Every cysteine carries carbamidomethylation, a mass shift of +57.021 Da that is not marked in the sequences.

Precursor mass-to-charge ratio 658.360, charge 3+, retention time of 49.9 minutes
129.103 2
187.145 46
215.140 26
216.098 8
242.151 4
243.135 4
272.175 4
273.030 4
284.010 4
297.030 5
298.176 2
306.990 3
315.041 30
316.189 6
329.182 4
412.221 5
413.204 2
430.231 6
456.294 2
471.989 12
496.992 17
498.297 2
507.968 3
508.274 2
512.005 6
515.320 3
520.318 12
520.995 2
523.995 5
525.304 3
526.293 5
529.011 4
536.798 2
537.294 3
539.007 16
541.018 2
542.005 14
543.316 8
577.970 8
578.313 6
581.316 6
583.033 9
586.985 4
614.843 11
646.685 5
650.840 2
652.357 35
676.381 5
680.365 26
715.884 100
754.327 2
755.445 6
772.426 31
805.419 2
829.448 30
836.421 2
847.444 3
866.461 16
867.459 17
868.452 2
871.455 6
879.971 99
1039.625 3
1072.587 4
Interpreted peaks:
m/z 715.884: y13++
m/z 879.971: y16++
m/z 187.145: a2
m/z 652.357: precursor-H2O+++
m/z 772.426: y14++
m/z 829.448: y15++
m/z 215.140: b2
m/z 680.365: y12++
m/z 614.843: y11++
m/z 543.316: b5
m/z 216.098: int. TN
m/z 430.231: b4
m/z 316.189: b3
m/z 871.455: y16-NH3++
m/z 676.381: y6
m/z 412.221: b4-H2O
m/z 526.293: b5-NH3
m/z 243.135: int. LE
m/z 1072.587: y10
m/z 586.985: y16+++
m/z 329.182: int. LTN
m/z 272.175: y2
m/z 515.320: a5
m/z 525.304: b5-H2O
m/z 536.798: y10++
m/z 805.419: y7
m/z 456.294: y4
m/z 413.204: b4-NH3
m/z 298.176: b3-H2O
Match: TLTNIAMRPGLEGYALPR (99%)
Mods: none
Calculated monoisotopic mass: 1972.0564 Da
From protein: DNA replication licensing factor MCM5 (MCM5, P33992)
Protein positions: 178-195
Protein's organism: Homo sapiens
Neutral mass: 1972.058 Da
Residues whose order the peaks leave open: T1-L2, P9-L11, G13-Y14, A15-L16, P17-R18

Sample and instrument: The sample was obtained from Homo sapiens. Dissociation method: HCD.